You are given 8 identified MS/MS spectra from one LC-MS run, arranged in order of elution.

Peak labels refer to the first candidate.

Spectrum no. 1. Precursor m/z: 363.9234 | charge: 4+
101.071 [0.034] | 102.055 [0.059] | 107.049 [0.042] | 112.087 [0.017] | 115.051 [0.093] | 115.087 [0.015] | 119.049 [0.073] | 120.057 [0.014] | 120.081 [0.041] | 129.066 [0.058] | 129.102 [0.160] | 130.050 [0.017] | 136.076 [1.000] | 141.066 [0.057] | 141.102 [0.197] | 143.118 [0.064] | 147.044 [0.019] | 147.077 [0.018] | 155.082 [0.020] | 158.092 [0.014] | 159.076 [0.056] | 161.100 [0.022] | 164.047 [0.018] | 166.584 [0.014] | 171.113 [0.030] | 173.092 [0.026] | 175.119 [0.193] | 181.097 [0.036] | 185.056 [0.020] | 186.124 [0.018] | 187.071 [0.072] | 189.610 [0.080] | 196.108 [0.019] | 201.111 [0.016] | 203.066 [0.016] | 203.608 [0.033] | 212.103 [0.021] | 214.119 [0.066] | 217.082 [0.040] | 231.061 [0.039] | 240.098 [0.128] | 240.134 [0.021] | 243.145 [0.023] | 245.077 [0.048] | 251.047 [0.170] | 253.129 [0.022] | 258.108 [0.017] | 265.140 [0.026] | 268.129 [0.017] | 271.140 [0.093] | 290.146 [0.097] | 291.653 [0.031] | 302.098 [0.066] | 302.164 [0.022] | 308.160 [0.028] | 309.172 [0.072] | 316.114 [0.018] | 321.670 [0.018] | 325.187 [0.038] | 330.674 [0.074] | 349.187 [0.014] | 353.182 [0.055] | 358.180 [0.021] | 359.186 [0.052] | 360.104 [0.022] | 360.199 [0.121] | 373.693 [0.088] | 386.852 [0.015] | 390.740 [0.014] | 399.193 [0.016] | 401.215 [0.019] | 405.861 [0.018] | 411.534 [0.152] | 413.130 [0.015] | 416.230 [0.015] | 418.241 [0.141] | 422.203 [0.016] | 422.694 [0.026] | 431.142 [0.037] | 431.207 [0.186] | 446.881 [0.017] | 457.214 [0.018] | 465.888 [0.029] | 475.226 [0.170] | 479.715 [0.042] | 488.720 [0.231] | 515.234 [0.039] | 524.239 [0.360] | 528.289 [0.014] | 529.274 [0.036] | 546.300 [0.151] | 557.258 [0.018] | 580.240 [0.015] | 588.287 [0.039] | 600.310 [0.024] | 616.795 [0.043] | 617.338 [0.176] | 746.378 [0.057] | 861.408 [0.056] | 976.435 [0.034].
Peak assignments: y1 +R (175.12), y2 +D (290.15), y3 +K (418.24), y4 +Q (546.30), y5 +A (617.34), y5(2+) (309.17), y6 +E (746.38), y6(2+) (373.69), y7 +D (861.41), y7(2+) (431.21), y8 +D (976.44), y8(2+) (488.72), y9(2+) +A (524.24), b2(2+) +YK(+114.04) (203.61), y1-NH3 (158.09), y3-NH3 (401.22), y3-NH3(2+) (201.11), y4-H2O (528.29), y4-NH3 (529.27), y4-NH3(2+) (265.14), y5-NH3 (600.31), y7-H2O(2+) (422.20), y7-NH3(2+) (422.69), y8-H2O(2+) (479.72), y9-H2O(2+) (515.23), int. AD-CO (159.08), int. AD (187.07), int. DD-CO (203.07), int. DE-CO (217.08), int. DD (231.06), int. DE (245.08), int. ADD (302.10), int. DEA (316.11), int. DDE (360.10), int. ADDE (431.14), imm(Q) (101.07), imm(E) (102.06), imm(R-NH3) (112.09), imm(Y) (136.08)
Match: YK(+114.04)ADDEAQKDR
Estimated probability: 99%
Modifications: a diglycine remnant of ubiquitin on K2
Theoretical neutral mass: 1451.6641 Da
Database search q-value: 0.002
Taxon: Caenorhabditis elegans
Stretches of unproven order: Y1-K2

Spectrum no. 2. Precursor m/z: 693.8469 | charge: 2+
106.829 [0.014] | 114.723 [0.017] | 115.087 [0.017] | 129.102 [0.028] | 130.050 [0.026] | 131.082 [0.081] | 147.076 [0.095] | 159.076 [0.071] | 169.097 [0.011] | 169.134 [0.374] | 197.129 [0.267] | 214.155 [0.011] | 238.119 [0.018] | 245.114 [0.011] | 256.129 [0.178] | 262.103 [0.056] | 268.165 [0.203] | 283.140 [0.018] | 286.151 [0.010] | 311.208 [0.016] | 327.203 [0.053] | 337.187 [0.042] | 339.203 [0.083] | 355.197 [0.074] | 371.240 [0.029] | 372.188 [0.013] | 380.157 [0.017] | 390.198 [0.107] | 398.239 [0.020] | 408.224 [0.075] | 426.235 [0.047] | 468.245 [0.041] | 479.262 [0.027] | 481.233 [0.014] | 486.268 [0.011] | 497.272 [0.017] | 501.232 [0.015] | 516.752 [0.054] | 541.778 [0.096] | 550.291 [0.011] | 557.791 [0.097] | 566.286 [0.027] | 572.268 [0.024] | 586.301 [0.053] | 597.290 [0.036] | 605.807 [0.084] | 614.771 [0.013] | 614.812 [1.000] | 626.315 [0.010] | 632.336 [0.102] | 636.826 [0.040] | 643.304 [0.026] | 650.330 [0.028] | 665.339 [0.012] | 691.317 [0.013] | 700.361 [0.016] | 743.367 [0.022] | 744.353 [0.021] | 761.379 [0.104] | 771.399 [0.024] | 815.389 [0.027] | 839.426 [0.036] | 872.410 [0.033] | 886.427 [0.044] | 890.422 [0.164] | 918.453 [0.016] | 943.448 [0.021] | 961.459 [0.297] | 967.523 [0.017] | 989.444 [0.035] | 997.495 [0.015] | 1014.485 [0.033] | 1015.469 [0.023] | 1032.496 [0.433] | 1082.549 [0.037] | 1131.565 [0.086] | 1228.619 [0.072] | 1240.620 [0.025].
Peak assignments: y1 +Q (147.08), y2 +D (262.10), y3 +K (390.20), y4 +K(+114.04) (632.34), y5 +E (761.38), y6 +E (890.42), y7 +A (961.46), y7(2+) (481.23), y8 +A (1032.50), y8(2+) (516.75), y9 +V (1131.57), y9(2+) (566.29), y10 +P (1228.62), y10(2+) (614.81), y11(2+) +A (650.33), b2 +SA (159.08), b3 +P (256.13), b4 +V (355.20), b5 +A (426.24), b6 +A (497.27), b7 +E (626.32), b9 +EK(+114.04) (997.50), b11 +KD (1240.62), y1-NH3 (130.05), y3-H2O (372.19), y5-H2O (743.37), y5-NH3 (744.35), y6-H2O (872.41), y7-H2O (943.45), y8-H2O (1014.49), y8-NH3 (1015.47), y10-H2O(2+) (605.81), b3-H2O (238.12), b4-H2O (337.19), b5-H2O (408.22), b6-H2O (479.26), a2 (131.08), a4 (327.20), a5 (398.24), int. AP (169.10), int. PV-CO (169.13), int. PV (197.13), int. APV (268.17), int. APVA (339.20), int. K(+114.04)K (371.24), int. PVAAE (468.25), int. K(+114.04)KD (486.27), int. EEK(+114.04) (501.23), int. AEEK(+114.04) (572.27), int. PVAAEE (597.29)
Match: SAPVAAEEK(+114.04)KDQ
Estimated probability: 99%
Modifications: a diglycine remnant of ubiquitin on K9
Theoretical neutral mass: 1385.6787 Da
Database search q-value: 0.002
Taxon: Caenorhabditis elegans
Stretches of unproven order: none

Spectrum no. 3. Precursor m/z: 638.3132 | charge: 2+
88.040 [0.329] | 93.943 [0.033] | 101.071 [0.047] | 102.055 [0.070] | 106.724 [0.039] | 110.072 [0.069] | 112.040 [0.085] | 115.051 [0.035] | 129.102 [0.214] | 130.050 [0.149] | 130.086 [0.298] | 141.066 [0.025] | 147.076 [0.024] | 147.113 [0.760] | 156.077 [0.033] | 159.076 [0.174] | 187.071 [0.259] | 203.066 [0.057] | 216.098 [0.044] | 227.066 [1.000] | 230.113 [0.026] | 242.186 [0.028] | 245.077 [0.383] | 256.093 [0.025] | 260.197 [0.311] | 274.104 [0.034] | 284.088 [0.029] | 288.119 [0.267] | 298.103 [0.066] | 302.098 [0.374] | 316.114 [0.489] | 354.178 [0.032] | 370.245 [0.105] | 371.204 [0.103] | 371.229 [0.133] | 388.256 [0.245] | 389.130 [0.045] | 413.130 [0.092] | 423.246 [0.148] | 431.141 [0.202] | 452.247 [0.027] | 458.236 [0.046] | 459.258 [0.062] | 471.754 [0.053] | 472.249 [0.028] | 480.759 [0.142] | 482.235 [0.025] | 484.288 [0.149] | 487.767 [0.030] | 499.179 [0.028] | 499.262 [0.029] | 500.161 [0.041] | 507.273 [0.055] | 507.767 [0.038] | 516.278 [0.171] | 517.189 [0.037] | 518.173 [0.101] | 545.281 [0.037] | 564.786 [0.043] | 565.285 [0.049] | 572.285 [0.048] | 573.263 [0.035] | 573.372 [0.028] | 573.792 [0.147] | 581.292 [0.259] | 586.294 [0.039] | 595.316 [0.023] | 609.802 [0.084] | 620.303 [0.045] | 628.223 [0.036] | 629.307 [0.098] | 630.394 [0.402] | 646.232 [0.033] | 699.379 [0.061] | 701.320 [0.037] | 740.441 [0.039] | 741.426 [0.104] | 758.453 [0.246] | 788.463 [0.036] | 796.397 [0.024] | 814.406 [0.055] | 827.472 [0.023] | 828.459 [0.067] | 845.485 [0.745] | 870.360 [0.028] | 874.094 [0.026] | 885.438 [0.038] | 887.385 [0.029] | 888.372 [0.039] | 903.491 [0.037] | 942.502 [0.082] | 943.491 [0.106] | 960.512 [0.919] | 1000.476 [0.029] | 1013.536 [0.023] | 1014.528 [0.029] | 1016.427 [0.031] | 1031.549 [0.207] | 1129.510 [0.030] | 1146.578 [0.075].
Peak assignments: y1 +K (147.11), y2 +I (260.20), y3 +Q (388.26), y4 +K(+114.04) (630.39), y5 +Q (758.45), y6 +S (845.49), y6(2+) (423.25), y7 +D (960.51), y7(2+) (480.76), y8 +A (1031.55), y8(2+) (516.28), y9 +D (1146.58), y9(2+) (573.79), b1 +(+42.01)-S (130.05), b2 +D (245.08), b3 +A (316.11), b4 +D (431.14), b5 +S (518.17), b6 +Q (646.23), b7 +K(+114.04) (888.37), b8 +Q (1016.43), b9 +I (1129.51), y1-H2O (129.10), y1-NH3 (130.09), y2-H2O (242.19), y3-H2O (370.25), y3-NH3 (371.23), y5-NH3 (741.43), y6-H2O (827.47), y6-NH3 (828.46), y7-H2O (942.50), y7-NH3 (943.49), y7-H2O(2+) (471.75), y7-NH3(2+) (472.25), y8-H2O (1013.54), y8-NH3 (1014.53), y8-H2O(2+) (507.27), y8-NH3(2+) (507.77), y9-H2O(2+) (564.79), b2-H2O (227.07), b3-H2O (298.10), b4-H2O (413.13), b5-H2O (500.16), b6-H2O (628.22), b7-H2O (870.36), a1 (102.06), a3 (288.12), parent-H2O(2+) (629.31), int. DA-CO (159.08), int. DA (187.07), int. DS (203.07), int. SQ (216.10), int. ADS-H2O (256.09), int. ADS (274.10), int. DAD (302.10), int. QK(+114.04) (371.20), int. DADS (389.13), int. SQK(+114.04) (458.24), int. K(+114.04)QI (484.29), int. QK(+114.04)Q (499.26), int. DSQK(+114.04) (573.26), int. SQK(+114.04)Q (586.29), imm(D) (88.04), imm(Q) (101.07), y9-H2O(2+) M+1 (565.29)
Match: (+42.01)-SDADSQK(+114.04)QIK
Estimated probability: 99%
Modifications: acetylation on the N-terminus and a diglycine remnant of ubiquitin on K7
Theoretical neutral mass: 1274.6103 Da
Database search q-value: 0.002
Stretches of unproven order: none

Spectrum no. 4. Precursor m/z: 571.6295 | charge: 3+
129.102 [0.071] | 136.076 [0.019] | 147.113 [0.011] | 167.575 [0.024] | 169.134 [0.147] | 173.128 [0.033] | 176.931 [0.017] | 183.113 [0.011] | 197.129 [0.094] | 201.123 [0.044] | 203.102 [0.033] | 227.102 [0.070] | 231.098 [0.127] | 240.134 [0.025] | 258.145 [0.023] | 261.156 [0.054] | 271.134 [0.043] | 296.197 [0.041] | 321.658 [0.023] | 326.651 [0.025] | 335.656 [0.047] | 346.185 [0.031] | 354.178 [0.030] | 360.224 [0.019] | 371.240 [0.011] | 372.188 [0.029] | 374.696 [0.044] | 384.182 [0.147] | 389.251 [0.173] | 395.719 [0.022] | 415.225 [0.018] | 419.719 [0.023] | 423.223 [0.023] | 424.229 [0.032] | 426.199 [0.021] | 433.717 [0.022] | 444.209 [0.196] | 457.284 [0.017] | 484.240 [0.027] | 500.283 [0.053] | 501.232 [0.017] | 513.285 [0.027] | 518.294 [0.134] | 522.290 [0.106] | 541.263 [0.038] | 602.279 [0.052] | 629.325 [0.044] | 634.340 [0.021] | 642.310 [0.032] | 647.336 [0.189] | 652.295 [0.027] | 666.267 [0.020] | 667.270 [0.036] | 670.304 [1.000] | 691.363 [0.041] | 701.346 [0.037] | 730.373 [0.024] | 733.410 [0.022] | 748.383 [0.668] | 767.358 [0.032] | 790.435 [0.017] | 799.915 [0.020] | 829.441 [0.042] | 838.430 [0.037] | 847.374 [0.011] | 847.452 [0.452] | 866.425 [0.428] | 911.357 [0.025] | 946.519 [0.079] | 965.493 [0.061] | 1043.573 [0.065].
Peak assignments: y1 +K (147.11), y2 +K(+114.04) (389.25), y3 +E (518.29), y4 +E (647.34), y5 +T (748.38), y5(2+) (374.70), y6 +V (847.45), y6(2+) (424.23), y7 +V (946.52), y8 +P (1043.57), y8(2+) (522.29), b2 +KE (258.15), b4 +DA (444.21), b5 +P (541.26), b5(2+) (271.13), b6 +E (670.30), b6(2+) (335.66), b7 +P (767.36), b7(2+) (384.18), b8 +V (866.43), b8(2+) (433.72), b9 +V (965.49), y1-H2O (129.10), y2-H2O (371.24), y3-H2O (500.28), y4-H2O (629.33), y5-H2O (730.37), y6-H2O (829.44), y6-H2O(2+) (415.23), y8-H2O(2+) (513.29), b2-H2O (240.13), b4-H2O (426.20), b6-H2O (652.30), b6-H2O(2+) (326.65), a6 (642.31), a8 (838.43), int. PV-CO (169.13), int. VT-CO (173.13), int. VT-H2O (183.11), int. PV (197.13), int. VT (201.12), int. TE-CO (203.10), int. PE (227.10), int. TE (231.10), int. PVV (296.20), int. EK(+114.04)-H2O (354.18), int. EK(+114.04) (372.19), int. PEPV (423.22), int. EEK(+114.04) (501.23), int. TEEK(+114.04) (602.28)
Match: KEDAPEPVVTEEK(+114.04)K
Estimated probability: 99%
Modifications: a diglycine remnant of ubiquitin on K13
Theoretical neutral mass: 1711.8628 Da
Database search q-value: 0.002
Taxon: Caenorhabditis elegans
Stretches of unproven order: K1-E2, D3-A4

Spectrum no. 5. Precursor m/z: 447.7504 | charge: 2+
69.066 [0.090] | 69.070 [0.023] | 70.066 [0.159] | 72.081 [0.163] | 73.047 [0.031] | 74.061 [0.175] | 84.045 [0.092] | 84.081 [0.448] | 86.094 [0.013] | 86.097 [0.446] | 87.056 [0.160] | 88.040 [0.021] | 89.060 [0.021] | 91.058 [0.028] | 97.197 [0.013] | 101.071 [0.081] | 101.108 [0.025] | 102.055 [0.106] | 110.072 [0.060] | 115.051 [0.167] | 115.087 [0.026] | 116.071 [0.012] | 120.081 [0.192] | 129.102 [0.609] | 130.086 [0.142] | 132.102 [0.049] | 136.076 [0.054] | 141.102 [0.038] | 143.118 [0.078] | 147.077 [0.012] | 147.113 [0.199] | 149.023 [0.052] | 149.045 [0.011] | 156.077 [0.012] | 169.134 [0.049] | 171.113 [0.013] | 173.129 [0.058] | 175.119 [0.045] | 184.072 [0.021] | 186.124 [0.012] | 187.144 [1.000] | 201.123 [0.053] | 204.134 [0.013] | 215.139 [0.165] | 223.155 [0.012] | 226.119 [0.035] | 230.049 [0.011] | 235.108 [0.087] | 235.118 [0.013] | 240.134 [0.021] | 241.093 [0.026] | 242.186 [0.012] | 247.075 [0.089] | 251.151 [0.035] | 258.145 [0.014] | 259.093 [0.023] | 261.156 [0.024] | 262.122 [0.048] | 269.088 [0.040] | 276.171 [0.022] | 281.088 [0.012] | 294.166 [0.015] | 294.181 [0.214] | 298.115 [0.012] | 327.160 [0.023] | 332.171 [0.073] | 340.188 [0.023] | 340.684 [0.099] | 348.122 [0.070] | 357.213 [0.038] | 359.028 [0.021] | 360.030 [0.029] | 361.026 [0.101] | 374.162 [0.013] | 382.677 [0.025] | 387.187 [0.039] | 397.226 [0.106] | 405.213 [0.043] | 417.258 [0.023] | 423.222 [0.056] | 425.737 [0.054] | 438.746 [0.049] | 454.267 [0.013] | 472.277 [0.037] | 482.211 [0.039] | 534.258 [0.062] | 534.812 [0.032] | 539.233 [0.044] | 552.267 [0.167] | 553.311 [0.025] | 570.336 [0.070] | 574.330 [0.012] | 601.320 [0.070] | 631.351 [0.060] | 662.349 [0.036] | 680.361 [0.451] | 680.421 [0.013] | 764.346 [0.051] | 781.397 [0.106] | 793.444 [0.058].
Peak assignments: y1 +K (147.11), y2 +F (294.18), y3 +E (423.22), y4 +E (552.27), y5 +K (680.36), y5(2+) (340.68), y6 +L (793.44), y6(2+) (397.23), b2 +TL (215.14), b4 +KE (472.28), b5 +E (601.32), y1-H2O (129.10), y1-NH3 (130.09), y2-H2O (276.17), y3-H2O (405.21), y4-H2O (534.26), y5-H2O (662.35), y5-NH3(2+) (332.17), b4-H2O (454.27), a1 (74.06), a2 (187.14), parent-H2O(2+) (438.75), int. KE-H2O (240.13), int. LK (242.19), int. KE (258.15), int. EE (259.09), int. KEE (387.19), imm(E-H2O) (84.05), imm(K-NH3) (84.08), imm(L/I) (86.10), imm(K) (101.11), imm(E) (102.06), imm(F) (120.08)
Match: TLKEEFK
Estimated probability: 98%
Modifications: none
Theoretical neutral mass: 893.4858 Da
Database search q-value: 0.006
Stretches of unproven order: none

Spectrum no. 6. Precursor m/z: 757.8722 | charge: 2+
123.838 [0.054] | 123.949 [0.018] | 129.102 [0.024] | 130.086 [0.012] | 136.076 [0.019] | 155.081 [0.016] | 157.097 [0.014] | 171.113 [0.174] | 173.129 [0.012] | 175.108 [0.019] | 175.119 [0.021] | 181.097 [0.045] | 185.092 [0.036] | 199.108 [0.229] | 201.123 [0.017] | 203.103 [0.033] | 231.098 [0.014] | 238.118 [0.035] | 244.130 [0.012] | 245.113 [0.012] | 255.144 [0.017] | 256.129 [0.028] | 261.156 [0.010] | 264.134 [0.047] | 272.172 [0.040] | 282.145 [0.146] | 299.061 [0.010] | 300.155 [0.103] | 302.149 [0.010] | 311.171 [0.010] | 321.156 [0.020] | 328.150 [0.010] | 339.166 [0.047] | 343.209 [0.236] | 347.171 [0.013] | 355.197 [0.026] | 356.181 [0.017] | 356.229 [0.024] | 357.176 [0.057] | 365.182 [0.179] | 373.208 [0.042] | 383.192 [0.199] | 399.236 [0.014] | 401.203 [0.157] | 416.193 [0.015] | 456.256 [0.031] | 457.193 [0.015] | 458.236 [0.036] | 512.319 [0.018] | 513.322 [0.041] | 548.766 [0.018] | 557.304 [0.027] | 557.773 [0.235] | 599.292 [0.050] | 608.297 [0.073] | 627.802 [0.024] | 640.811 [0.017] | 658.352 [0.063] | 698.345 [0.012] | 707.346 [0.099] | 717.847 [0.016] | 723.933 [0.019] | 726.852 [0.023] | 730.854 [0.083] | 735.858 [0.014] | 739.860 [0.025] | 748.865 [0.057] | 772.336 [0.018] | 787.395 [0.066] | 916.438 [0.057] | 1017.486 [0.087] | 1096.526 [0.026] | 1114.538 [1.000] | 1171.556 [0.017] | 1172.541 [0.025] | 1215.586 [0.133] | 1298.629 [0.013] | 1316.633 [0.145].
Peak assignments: y1 +R (175.12), y2 +P (272.17), y3 +A (343.21), y4 +D (458.24), y5 +V (557.30), y6 +T (658.35), y7 +E (787.40), y8 +E (916.44), y9 +T (1017.49), y10 +P (1114.54), y10(2+) (557.77), y11 +T (1215.59), y11(2+) (608.30), y12 +T (1316.63), y13(2+) +P (707.35), b2 +TP (199.11), b3 +T (300.16), b4 +T (401.20), b11 (1172.54), y2-NH3 (255.14), y10-H2O (1096.53), y10-H2O(2+) (548.77), y11-H2O(2+) (599.29), y12-H2O (1298.63), y13-H2O(2+) (698.35), b2-H2O (181.10), b3-H2O (282.15), b4-H2O (383.19), a2 (171.11), a4 (373.21), parent-H2O(2+) (748.87), int. TV-CO (173.13), int. TT-CO (175.11), int. TT-H2O (185.09), int. TV (201.12), int. TT (203.10), int. TE (231.10), int. PTE (328.15), int. PTEE (457.19)
Match: TPTTPTEETVDAPR
Estimated probability: 99%
Modifications: none
Theoretical neutral mass: 1513.7260 Da
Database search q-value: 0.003
Stretches of unproven order: none

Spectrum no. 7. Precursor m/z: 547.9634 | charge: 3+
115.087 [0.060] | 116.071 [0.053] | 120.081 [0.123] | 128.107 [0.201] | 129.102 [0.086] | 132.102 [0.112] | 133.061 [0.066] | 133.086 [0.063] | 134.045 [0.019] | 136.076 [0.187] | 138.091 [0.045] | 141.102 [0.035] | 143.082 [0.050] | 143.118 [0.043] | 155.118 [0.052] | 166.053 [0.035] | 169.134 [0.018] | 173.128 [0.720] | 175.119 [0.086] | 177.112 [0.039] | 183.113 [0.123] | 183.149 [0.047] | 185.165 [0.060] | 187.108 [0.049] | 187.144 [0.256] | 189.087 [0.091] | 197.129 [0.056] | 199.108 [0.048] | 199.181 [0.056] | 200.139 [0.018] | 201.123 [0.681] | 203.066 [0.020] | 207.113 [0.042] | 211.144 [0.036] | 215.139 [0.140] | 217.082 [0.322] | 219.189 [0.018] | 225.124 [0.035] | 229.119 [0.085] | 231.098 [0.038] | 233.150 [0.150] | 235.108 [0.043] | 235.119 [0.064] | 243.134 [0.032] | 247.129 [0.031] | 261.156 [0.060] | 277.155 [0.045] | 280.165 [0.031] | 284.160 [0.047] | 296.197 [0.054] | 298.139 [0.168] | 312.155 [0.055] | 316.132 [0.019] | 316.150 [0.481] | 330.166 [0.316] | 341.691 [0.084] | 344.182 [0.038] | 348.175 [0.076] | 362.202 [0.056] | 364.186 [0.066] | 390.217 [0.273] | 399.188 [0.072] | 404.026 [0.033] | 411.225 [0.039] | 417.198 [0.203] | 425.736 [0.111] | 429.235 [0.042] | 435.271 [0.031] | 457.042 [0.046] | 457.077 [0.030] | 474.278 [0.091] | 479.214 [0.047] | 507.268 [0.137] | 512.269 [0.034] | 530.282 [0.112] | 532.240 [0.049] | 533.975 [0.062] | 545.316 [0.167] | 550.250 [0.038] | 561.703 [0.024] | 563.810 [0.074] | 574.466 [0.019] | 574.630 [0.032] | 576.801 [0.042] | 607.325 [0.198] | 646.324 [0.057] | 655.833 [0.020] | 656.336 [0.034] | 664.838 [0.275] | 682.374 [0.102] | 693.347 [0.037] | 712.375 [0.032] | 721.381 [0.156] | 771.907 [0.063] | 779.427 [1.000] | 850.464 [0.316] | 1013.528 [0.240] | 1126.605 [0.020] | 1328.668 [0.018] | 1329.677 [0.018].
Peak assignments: y1 +R (175.12), y3 +GK(+114.04) (474.28), y4 +A (545.32), y5 +H (682.37), y5(2+) (341.69), y6 +P (779.43), y6(2+) (390.22), y7 +A (850.46), y7(2+) (425.74), y8 +Y (1013.53), y8(2+) (507.27), y9 +L (1126.61), y9(2+) (563.81), y10(2+) +S (607.33), y11 +D (1328.67), y11(2+) (664.84), y12(2+) +L (721.38), y13(2+) +T (771.91), b2 +VT (201.12), b4 +LD (429.24), y11-H2O(2+) (655.83), y12-H2O(2+) (712.38), b2-H2O (183.11), b3-H2O (296.20), b4-H2O (411.23), a2 (173.13), int. TL-CO (187.14), int. TL-H2O (197.13), int. DS (203.07), int. YA-CO (207.11), int. TL (215.14), int. LD (229.12), int. YA (235.11), int. PH (235.12), int. LY (277.16), int. LDS-H2O (298.14), int. TLD-H2O (312.16), int. LDS (316.15), int. TLD (330.17), int. SLY (364.19), int. TLDS (417.20), int. DSLY (479.21), imm(Y) (136.08), y11 M+1 (1329.68)
Match: VTLDSLYAPHAGK(+114.04)R
Estimated probability: 99%
Modifications: a diglycine remnant of ubiquitin on K13
Theoretical neutral mass: 1640.8635 Da
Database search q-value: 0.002
Taxon: Caenorhabditis elegans
Stretches of unproven order: G12-K13

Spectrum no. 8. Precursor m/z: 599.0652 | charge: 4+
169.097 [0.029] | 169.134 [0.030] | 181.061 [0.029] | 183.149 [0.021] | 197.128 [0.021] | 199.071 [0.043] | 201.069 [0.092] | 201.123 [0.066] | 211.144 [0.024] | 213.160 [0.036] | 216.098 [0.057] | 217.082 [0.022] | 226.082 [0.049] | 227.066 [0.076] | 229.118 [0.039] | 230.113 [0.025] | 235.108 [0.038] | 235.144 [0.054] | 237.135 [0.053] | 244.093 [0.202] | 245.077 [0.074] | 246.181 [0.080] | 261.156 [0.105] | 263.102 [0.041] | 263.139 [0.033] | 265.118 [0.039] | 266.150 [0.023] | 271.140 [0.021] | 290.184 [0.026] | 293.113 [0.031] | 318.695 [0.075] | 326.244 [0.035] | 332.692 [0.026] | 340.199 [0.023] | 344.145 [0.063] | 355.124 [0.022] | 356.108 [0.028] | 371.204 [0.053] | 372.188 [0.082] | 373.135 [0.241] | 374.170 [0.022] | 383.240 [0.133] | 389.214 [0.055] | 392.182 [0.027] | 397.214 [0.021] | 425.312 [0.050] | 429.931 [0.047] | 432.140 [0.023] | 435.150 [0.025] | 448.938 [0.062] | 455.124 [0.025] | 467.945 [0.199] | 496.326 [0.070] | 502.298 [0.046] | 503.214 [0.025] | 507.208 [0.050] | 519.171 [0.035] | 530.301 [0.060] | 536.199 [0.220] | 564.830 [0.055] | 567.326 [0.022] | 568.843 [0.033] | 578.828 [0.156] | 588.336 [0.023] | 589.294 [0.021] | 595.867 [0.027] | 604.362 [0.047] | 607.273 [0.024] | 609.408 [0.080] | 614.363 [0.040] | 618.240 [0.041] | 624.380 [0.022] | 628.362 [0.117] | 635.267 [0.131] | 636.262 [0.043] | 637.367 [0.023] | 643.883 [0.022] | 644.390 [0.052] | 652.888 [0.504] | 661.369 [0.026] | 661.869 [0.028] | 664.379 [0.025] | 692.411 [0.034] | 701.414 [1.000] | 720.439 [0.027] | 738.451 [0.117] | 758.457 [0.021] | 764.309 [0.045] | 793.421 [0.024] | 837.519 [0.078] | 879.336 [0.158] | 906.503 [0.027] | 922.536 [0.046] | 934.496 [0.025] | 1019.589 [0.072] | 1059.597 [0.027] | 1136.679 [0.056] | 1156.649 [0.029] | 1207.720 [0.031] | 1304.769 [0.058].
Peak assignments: y2 +VK (246.18), y3 +H (383.24), y4 +I (496.33), y5 +L (609.41), y6 +E (738.45), y7 +V (837.52), y9 +GK(+114.04) (1136.68), y9(2+) (568.84), y10 +A (1207.72), y10(2+) (604.36), y11 +P (1304.77), y11(2+) (652.89), y12(2+) +P (701.41), y12(3+) (467.95), b2 +NE (244.09), b3 +E (373.14), b4 +Y (536.20), b5 +V (635.27), b6 +E (764.31), b7 +D (879.34), y6-H2O (720.44), y11-H2O(2+) (643.88), y12-H2O(2+) (692.41), b2-H2O (226.08), b2-NH3 (227.07), b3-H2O (355.12), b3-NH3 (356.11), b4-NH3 (519.17), b5-NH3 (618.24), a2 (216.10), a5 (607.27), int. PA (169.10), int. LP-CO (183.15), int. VE-CO (201.12), int. LP (211.14), int. ED-CO (217.08), int. VE (229.12), int. YV-CO (235.14), int. HV (237.14), int. ED (245.08), int. YV (263.14), int. EY-CO (265.12), int. PPA (266.15), int. EY (293.11), int. VED (344.15), int. AGK(+114.04) (371.20), int. EYV-H2O (374.17), int. EYV (392.18), int. YVED (507.21), int. PAGK(+114.04)V (567.33), int. PPAGK(+114.04)V (664.38)
Match: NEEYVEDLPPAGK(+114.04)VELIHVK
Estimated probability: 99%
Modifications: a diglycine remnant of ubiquitin on K13
Theoretical neutral mass: 2392.2274 Da
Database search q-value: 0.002
Taxon: Caenorhabditis elegans
Stretches of unproven order: N1-E2, G12-K13, V19-K20

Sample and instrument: organism=Caenorhabditis elegans. Study of how proteasome loss changes ubiquitinated peptides in young adult Caenorhabditis elegans. Day-5 adult worms were fed control vector RNAi or rpn-6 RNAi, and diGly-modified peptides were enriched and quantified label-free. The protease here was trypsin. These are HCD spectra acquired on Q Exactive HF.